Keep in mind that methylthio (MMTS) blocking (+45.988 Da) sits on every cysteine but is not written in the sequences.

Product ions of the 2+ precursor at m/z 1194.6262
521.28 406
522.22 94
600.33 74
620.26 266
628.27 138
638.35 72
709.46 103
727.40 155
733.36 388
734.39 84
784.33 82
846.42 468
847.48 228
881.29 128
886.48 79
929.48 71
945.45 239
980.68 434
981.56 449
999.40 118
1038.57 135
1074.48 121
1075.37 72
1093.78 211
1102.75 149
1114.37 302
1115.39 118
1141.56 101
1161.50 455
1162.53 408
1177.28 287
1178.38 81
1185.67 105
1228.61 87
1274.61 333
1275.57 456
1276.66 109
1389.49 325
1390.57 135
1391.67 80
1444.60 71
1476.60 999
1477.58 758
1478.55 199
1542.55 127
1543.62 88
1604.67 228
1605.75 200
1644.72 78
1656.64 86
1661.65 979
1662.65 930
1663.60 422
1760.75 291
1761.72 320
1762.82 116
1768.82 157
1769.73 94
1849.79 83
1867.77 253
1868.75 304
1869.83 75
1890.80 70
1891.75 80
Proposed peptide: AIQDAEVGKSDISEVLLVGGMTR
Est. probability: 99%
Next best: nothing close
Mods: none
Monoisotopic mass: 2387.2366 Da
Explained intensity: 76%
Bonds covered: 15 of 22
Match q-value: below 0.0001
Neutral mass: 2387.238 Da
Order taken from the database: A1-I2, D4-E6, G19-R23
Peak assignments: 521.28 [y5], 620.26 [y6], 733.36 [y7], 846.42 [y8], 945.45 [y9], 1074.48 [y10], 1161.50 [y11], 1274.61 [y12], 638.35 [y12 2+], 1389.49 [y13], 1476.60 [y14], 1604.67 [y15], 1661.65 [y16], 1760.75 [y17], 881.29 [y17 2+], 1038.57 [y20 2+], 1102.75 [y21 2+], 628.27 [b6], 727.40 [b7], 784.33 [b8], 999.40 [b10], 1114.37 [b11], 1542.55 [b15], 1768.82 [b17], 1867.77 [b18], 1644.72 [y16-NH3], 1849.79 [b18-H2O], 600.33 [a6], 1185.67 [parent-H2O 2+], 522.22 [y5 isotope], 734.39 [y7 isotope], 847.48 [y8 isotope], 1075.37 [y10 isotope], 1115.39 [b11 isotope], 1162.53 [y11 isotope], 1390.57 [y13 isotope], 1477.58 [y14 isotope], 1543.62 [b15 isotope], 1605.75 [y15 isotope], 1662.65 [y16 isotope], 1761.72 [y17 isotope], 1769.73 [b17 isotope], 1868.75 [b18 isotope]

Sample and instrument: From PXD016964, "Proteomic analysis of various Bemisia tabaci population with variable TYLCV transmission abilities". Species sampled: Bemisia tabaci. Sample details: material: whole adult insects; medium: cotton seedlings. Cleaved with trypsin. Data acquired on LTQ Orbitrap Velos. MS2 resolution: low (0.5 m/z tolerance).